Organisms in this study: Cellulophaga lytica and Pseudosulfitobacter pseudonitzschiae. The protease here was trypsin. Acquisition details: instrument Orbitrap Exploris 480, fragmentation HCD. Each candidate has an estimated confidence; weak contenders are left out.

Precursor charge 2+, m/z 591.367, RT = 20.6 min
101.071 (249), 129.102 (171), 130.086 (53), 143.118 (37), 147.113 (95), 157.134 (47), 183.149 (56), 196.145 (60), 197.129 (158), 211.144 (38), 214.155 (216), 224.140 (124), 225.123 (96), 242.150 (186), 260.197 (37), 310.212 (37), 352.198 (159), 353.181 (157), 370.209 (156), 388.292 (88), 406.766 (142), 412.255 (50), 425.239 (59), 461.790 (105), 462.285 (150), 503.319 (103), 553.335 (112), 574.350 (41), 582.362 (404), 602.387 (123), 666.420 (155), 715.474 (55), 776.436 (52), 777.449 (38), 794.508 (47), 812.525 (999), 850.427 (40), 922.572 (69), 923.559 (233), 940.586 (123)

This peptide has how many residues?
The peptide is 10 residues long.

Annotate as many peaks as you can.
101.071 → a1
129.102 → y1-H2O
130.086 → y1-NH3
147.113 → y1
183.149 → int PI-CO
211.144 → int PI
214.155 → a2
224.140 → b2-H2O
225.123 → b2-NH3
242.150 → b2
260.197 → y2
310.212 → int PIV
352.198 → b3-H2O
353.181 → b3-NH3
370.209 → b3
388.292 → y3
406.766 → y7++
425.239 → int PIVD
461.790 → y8-H2O++
462.285 → y8-NH3++
503.319 → y4
553.335 → int PIVDK
582.362 → precursor-H2O++
602.387 → y5
666.420 → int PIVDKI
715.474 → y6
776.436 → b7-H2O
794.508 → y7-H2O
812.525 → y7
922.572 → y8-H2O
923.559 → y8-NH3
940.586 → y8

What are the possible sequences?
QLQPIVDKIK [99%]

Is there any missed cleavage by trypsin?
Missed after K8; count 1.

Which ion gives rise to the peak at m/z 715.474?
Ion: y6. m/z: 715.474. Corresponds to the last 6 residues (IVDKIK), charge 1+.